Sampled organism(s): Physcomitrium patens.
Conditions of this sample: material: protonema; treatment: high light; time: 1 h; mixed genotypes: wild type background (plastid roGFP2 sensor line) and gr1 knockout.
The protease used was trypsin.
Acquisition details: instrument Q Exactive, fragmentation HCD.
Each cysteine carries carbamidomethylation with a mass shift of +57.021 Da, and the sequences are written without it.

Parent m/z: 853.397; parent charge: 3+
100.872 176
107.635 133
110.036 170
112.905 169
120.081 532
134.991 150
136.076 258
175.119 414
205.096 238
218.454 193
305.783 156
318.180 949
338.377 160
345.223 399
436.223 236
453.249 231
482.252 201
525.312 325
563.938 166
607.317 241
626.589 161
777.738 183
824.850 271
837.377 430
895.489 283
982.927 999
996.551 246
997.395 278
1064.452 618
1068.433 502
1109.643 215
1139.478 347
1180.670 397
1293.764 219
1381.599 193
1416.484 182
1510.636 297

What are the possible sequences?
FGILYPYGHEELAACDDFDAVR
Match confidence: 99%

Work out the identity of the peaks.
{"y(1)+": 175.12, "y(3)+": 345.22, "y(5)+": 607.32, "y(7)+": 837.38, "y(8)+": 997.40, "y(9)+": 1068.43, "y(10)+": 1139.48, "y(12)+": 1381.60, "y(13)+": 1510.64, "y(17)++": 982.93, "y(18)++": 1064.45, "b(2)+": 205.10, "b(3)+": 318.18, "imm(F)": 120.08, "imm(Y)": 136.08}

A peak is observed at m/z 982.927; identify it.
The signal at m/z 982.927 corresponds to y(17)++, namely the last 17 residues (PYGHEELAACDDFDAVR), charge 2+.